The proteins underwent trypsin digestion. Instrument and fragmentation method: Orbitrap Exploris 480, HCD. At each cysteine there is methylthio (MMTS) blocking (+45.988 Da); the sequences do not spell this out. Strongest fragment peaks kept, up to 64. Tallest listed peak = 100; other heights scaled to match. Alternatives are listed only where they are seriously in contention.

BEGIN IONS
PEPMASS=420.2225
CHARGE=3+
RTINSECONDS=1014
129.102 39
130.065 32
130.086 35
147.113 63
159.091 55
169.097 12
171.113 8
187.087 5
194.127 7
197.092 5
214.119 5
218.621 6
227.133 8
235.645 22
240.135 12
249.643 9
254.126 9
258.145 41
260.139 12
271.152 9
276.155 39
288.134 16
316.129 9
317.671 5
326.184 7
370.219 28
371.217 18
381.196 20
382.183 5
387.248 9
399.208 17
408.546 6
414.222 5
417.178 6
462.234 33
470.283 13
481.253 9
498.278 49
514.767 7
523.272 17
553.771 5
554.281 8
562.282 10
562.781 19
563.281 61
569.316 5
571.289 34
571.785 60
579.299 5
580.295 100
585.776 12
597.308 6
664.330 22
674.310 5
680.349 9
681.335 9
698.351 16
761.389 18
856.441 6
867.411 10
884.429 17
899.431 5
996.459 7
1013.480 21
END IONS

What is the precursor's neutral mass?
1257.646 Da, calculated as (m/z − 1.00728) × 3.

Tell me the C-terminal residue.
Lysine (K)

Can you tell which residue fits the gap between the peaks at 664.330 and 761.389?
The interval measures 97.059 and matches proline (P), residue mass 97.053.

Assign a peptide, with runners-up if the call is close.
{"VNRQPTTWEK": 0.99}

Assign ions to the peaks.
129.10 [y1-H2O]; 130.09 [y1-NH3]; 147.11 [y1]; 159.09 [imm W]; 197.09 [b2-NH3]; 214.12 [b2]; 249.64 [b4(2+)]; 258.15 [y2-H2O]; 260.14 [int TW-CO]; 271.15 [int NR]; 276.16 [y2]; 288.13 [int TW]; 316.13 [int WE]; 370.22 [b3]; 381.20 [y6(2+)]; 399.21 [int NRQ]; 414.22 [precursor-H2O(3+)]; 417.18 [int TWE]; 462.23 [y3]; 470.28 [a4]; 481.25 [b4-NH3]; 498.28 [b4]; 514.77 [y8-NH3(2+)]; 523.27 [y8(2+)]; 563.28 [y4]; 571.29 [y9-H2O(2+)]; 571.79 [y9-NH3(2+)]; 580.30 [y9(2+)]; 664.33 [y5]; 761.39 [y6]